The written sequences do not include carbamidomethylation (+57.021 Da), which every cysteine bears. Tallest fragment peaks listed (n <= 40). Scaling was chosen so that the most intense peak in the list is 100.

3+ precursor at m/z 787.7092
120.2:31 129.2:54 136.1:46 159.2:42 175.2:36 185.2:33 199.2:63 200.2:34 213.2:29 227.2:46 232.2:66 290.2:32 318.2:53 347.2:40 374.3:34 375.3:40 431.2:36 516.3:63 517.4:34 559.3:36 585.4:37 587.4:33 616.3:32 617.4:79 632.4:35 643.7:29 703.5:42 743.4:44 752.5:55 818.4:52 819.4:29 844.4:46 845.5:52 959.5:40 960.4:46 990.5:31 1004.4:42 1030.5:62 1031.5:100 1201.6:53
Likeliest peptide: LQQM[+15.9949]VEQLDNAAWDAAADTVR - 0.90
Modified residues: oxidation on M4; Elemental formula: C99H157N29O36S; Calculated monoisotopic mass: 2360.1067 Da; Mass error: -0.4 ppm; Neutral mass: 2360.106 Da
Annotated peaks: 159.2 imm W, 175.2 y1, 375.3 y3, 616.3 b5, 632.4 y6, 643.7 b11 2+, 703.5 y7, 818.4 y8, 819.4 y8 13C, 1004.4 y9

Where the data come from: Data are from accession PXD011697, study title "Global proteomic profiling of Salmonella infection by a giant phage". Sampled organism(s): Salmonella phage SPN3US. Recorded for this sample: material: cells; medium: M9CA medium with glucose. Digestion was done with trypsin. Analysis was carried out on Orbitrap Fusion Lumos. The fragment scans are low resolution (about ±0.5 m/z).